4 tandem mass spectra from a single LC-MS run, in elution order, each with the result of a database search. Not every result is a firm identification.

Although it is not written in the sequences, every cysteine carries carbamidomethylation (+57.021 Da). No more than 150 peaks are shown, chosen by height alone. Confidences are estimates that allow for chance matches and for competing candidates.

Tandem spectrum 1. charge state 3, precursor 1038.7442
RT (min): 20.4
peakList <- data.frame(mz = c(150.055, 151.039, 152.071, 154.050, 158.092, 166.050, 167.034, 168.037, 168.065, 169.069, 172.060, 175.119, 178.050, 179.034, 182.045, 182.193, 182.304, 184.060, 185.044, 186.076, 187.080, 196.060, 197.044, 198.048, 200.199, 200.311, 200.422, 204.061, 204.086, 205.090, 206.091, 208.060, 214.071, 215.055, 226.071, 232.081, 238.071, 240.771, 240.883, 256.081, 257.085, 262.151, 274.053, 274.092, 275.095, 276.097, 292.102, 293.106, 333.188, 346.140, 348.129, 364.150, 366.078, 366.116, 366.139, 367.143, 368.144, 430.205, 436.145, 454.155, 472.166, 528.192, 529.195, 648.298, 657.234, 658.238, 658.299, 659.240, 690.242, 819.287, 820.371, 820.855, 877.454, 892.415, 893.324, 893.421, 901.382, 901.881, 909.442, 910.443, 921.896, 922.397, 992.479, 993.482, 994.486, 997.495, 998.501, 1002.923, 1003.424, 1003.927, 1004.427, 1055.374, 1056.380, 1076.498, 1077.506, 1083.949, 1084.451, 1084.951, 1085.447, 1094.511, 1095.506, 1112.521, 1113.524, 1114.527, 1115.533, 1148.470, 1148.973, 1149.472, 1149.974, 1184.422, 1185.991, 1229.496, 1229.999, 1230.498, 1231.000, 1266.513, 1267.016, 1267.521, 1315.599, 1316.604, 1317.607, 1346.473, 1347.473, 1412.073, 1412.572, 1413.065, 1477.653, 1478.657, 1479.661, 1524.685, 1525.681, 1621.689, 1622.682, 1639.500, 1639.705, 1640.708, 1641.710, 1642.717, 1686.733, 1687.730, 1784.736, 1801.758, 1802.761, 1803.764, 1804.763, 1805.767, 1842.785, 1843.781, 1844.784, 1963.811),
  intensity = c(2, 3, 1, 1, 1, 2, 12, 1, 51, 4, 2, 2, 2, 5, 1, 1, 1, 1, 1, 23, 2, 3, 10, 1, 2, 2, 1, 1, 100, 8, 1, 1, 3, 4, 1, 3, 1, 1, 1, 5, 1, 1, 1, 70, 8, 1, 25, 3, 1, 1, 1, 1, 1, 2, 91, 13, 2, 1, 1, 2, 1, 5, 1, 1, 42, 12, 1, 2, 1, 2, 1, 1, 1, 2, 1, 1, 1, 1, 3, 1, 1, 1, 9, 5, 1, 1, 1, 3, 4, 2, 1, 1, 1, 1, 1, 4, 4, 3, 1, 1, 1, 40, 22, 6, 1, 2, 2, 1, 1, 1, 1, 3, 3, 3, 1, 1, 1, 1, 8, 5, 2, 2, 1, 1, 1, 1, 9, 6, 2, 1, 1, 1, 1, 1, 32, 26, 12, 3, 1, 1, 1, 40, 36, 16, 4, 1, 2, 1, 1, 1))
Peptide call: no reliable match

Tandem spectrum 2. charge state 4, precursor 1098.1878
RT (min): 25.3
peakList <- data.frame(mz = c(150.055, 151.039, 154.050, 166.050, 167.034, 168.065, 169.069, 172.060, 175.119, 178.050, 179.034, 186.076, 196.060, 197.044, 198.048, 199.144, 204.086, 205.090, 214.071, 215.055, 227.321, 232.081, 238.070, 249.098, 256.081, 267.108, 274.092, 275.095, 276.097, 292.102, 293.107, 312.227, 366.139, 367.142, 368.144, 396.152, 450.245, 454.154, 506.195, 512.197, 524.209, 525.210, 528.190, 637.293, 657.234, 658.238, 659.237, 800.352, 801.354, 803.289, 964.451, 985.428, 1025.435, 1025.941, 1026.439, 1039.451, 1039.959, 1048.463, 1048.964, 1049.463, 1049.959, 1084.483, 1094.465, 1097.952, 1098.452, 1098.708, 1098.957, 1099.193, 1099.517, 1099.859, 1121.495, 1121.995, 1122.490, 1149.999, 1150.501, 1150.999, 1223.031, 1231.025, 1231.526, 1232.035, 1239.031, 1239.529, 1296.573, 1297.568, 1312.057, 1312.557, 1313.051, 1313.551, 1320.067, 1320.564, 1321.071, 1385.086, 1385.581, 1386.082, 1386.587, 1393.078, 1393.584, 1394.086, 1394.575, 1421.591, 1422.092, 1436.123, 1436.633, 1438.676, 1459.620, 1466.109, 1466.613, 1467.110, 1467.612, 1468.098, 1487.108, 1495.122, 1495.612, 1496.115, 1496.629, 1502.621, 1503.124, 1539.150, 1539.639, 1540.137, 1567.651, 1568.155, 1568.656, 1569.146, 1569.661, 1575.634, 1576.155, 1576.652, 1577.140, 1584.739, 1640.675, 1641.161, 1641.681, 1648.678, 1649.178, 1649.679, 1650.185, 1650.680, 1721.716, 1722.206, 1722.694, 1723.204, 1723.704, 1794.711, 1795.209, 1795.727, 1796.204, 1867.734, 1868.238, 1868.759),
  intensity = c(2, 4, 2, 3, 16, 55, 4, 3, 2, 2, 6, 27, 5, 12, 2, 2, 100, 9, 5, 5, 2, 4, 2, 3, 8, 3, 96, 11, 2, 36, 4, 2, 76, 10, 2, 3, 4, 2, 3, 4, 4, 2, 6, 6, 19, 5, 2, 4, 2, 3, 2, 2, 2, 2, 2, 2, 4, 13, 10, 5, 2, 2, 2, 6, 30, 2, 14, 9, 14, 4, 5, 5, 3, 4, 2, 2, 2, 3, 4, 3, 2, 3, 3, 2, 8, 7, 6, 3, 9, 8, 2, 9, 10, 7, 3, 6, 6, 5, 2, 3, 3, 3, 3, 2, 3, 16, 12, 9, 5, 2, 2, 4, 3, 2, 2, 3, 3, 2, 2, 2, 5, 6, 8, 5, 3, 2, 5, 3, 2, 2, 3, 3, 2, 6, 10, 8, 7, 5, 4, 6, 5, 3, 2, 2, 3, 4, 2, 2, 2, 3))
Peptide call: EHEGAIYPDNTTDFQR plus an N-glycan near 2497 Da; its composition is open - 90%
Assignments: 175.119 is y1+, 450.245 is y3+, 267.108 is b2+, 396.152 is b3+, 524.209 is b5+, 637.293 is b6+, 800.352 is b7+, 249.098 is b2-H2O+, 506.195 is b5-H2O+, 168.065 is ox HexNAc-2H2O, 186.076 is ox HexNAc-H2O, 204.086 is ox HexNAc, 366.139 is ox HexHexNAc, 512.197 is ox HexHexNAcFuc, 528.190 is ox Hex2HexNAc, 1048.463 is Y1++, 1121.495 is Y1+Fuc++, 1149.999 is Y2++, 1223.031 is Y2+Fuc++, 1231.025 is Y3++, 1312.057 is Y4++, 1393.078 is Y5++, 169.069 is ox HexNAc-2H2O iso1, 205.090 is ox HexNAc iso1, 367.142 is ox HexHexNAc iso1, 368.144 is ox HexHexNAc iso2, 525.210 is b5+ iso1, 801.354 is b7+ iso1, 1048.964 is Y1++ iso1, 1049.463 is Y1++ iso2, 1049.959 is Y1++ iso3, 1121.995 is Y1+Fuc++ iso1, 1122.490 is Y1+Fuc++ iso2, 1150.501 is Y2++ iso1, 1150.999 is Y2++ iso2, 1231.526 is Y3++ iso1, 1232.035 is Y3++ iso2, 1312.557 is Y4++ iso1, 1313.051 is Y4++ iso2, 1313.551 is Y4++ iso3, 1393.584 is Y5++ iso1, 1394.086 is Y5++ iso2

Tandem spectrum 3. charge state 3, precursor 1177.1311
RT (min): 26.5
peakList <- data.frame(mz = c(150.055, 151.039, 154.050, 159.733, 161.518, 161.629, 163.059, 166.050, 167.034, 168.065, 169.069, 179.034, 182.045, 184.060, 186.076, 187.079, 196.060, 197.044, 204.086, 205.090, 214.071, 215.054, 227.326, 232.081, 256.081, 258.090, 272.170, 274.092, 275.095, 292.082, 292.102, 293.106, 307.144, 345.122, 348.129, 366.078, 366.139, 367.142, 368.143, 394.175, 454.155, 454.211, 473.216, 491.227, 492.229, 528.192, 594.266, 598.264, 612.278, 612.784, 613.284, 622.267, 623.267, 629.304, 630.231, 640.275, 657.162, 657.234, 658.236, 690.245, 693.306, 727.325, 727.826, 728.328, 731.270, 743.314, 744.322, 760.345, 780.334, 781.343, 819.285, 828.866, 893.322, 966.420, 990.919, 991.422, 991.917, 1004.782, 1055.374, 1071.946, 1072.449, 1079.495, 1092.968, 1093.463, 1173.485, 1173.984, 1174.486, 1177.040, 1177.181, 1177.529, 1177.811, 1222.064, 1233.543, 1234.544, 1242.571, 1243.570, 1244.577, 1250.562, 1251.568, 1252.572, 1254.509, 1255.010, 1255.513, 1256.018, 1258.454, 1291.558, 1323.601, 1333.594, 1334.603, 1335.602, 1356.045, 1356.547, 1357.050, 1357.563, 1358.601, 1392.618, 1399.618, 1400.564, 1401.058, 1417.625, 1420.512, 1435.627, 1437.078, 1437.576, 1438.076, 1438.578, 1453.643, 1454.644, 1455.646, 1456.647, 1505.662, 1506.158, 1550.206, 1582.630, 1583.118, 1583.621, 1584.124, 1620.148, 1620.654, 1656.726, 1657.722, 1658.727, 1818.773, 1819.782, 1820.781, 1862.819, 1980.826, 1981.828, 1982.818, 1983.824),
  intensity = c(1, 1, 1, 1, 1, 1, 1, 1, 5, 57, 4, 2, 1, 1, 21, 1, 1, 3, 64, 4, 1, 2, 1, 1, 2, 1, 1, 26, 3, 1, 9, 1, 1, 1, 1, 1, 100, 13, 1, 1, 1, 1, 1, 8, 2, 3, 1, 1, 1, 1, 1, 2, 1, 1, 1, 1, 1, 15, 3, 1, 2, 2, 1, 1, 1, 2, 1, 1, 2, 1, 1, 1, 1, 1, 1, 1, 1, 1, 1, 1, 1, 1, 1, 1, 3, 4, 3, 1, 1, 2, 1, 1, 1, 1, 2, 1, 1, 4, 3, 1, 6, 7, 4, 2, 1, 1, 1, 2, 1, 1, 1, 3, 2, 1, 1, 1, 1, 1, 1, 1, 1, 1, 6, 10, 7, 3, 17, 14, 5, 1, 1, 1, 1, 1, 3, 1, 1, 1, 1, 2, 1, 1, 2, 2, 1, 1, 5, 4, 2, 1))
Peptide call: LGN(HexNAc5Hex6NeuAc1)WSAMPSCK - 90%
Molecular formula: C140H225N21O79S2 | Calculated mass: 3528.3676 Da | Precursor error: +1.1 ppm
Assignments: 491.227 is y4+, 622.267 is y5+, 693.306 is y6+, 780.334 is y7+, 473.216 is y4-H2O+, 743.314 is b7-NH3+, 168.065 is ox HexNAc-2H2O, 186.076 is ox HexNAc-H2O, 204.086 is ox HexNAc, 274.092 is ox NeuAc-H2O, 292.102 is ox NeuAc, 366.139 is ox HexHexNAc, 528.192 is ox Hex2HexNAc, 657.234 is ox HexHexNAcNeuAc, 727.325 is Y1++, 1250.562 is Y0+, 1453.643 is Y1+, 1656.726 is Y2+, 1818.773 is Y3+, 1980.826 is Y4+, 345.122 is internal PSC, 169.069 is ox HexNAc-2H2O iso1, 187.079 is ox HexNAc-H2O iso1, 205.090 is ox HexNAc iso1, 275.095 is ox NeuAc-H2O iso1, 293.106 is ox NeuAc iso1, 367.142 is ox HexHexNAc iso1, 368.143 is ox HexHexNAc iso2, 492.229 is y4+ iso1, 623.267 is y5+ iso1, 658.236 is ox HexHexNAcNeuAc iso1, 727.826 is Y1++ iso1, 728.328 is Y1++ iso2, 744.322 is b7-NH3+ iso1, 781.343 is y7+ iso1, 1251.568 is Y0+ iso1, 1252.572 is Y0+ iso2, 1454.644 is Y1+ iso1, 1455.646 is Y1+ iso2, 1456.647 is Y1+ iso3, 1657.722 is Y2+ iso1, 1658.727 is Y2+ iso2, 1819.782 is Y3+ iso1, 1820.781 is Y3+ iso2, 1981.828 is Y4+ iso1, 1982.818 is Y4+ iso2, 1983.824 is Y4+ iso3

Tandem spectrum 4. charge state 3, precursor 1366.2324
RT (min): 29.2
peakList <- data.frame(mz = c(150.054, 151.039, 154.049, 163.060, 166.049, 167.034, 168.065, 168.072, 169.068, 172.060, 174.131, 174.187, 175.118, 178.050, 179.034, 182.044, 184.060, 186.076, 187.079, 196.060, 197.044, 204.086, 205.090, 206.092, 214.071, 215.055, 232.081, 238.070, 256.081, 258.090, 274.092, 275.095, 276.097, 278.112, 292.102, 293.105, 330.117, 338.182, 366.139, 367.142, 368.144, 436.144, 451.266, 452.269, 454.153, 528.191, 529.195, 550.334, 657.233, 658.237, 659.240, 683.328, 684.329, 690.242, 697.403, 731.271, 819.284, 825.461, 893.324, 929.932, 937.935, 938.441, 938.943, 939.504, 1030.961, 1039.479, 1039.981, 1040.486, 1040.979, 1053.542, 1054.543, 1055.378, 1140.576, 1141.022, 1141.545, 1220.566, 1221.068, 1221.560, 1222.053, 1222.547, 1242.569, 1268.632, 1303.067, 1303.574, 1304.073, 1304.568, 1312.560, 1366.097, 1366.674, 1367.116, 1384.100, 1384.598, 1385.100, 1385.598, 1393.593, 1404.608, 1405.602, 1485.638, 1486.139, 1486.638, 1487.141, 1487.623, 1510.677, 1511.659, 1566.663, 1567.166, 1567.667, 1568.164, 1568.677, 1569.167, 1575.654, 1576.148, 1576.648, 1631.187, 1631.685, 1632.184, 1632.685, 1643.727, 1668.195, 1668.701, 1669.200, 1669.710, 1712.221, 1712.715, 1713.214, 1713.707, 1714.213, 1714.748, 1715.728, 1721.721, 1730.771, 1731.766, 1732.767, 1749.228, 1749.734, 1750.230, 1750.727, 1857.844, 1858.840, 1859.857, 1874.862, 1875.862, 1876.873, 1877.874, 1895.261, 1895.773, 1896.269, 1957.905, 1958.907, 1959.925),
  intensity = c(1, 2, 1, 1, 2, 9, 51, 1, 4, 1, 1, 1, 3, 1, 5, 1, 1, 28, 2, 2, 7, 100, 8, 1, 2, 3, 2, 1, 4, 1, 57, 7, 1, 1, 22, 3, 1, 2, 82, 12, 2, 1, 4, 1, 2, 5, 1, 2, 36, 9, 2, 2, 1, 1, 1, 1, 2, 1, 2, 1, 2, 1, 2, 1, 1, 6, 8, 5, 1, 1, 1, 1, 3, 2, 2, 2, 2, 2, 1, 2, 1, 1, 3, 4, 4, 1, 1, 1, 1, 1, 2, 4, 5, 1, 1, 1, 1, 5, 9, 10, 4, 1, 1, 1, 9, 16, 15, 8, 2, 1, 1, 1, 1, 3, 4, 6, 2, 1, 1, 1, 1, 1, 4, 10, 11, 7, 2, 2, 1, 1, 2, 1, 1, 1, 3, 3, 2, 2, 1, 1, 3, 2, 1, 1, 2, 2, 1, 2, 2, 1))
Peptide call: YNSQNQSNNQFVLYR carrying about 2222 Da of N-glycan of unsettled composition - 90%
Assignments: 175.118 is y1+, 338.182 is y2+, 451.266 is y3+, 550.334 is y4+, 697.403 is y5+, 939.504 is y7+, 1140.576 is y9+, 683.328 is y11-NH3++, 168.065 is ox HexNAc-2H2O, 186.076 is ox HexNAc-H2O, 204.086 is ox HexNAc, 274.092 is ox NeuAc-H2O, 292.102 is ox NeuAc, 366.139 is ox HexHexNAc, 528.191 is ox Hex2HexNAc, 657.233 is ox HexHexNAcNeuAc, 937.935 is Y0++, 1039.479 is Y1++, 1141.022 is Y2++, 1303.067 is Y4++, 1384.100 is Y5++, 1874.862 is Y0+, 169.068 is ox HexNAc-2H2O iso1, 187.079 is ox HexNAc-H2O iso1, 205.090 is ox HexNAc iso1, 206.092 is ox HexNAc iso2, 275.095 is ox NeuAc-H2O iso1, 276.097 is ox NeuAc-H2O iso2, 293.105 is ox NeuAc iso1, 367.142 is ox HexHexNAc iso1, 368.144 is ox HexHexNAc iso2, 452.269 is y3+ iso1, 529.195 is ox Hex2HexNAc iso1, 658.237 is ox HexHexNAcNeuAc iso1, 659.240 is ox HexHexNAcNeuAc iso2, 938.441 is Y0++ iso1, 938.943 is Y0++ iso2, 1039.981 is Y1++ iso1, 1040.486 is Y1++ iso2, 1040.979 is Y1++ iso3, 1303.574 is Y4++ iso1, 1304.073 is Y4++ iso2, 1304.568 is Y4++ iso3, 1384.598 is Y5++ iso1, 1385.100 is Y5++ iso2, 1385.598 is Y5++ iso3, 1875.862 is Y0+ iso1, 1876.873 is Y0+ iso2, 1877.874 is Y0+ iso3

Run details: enzyme=trypsin. Fragment ions were generated by HCD.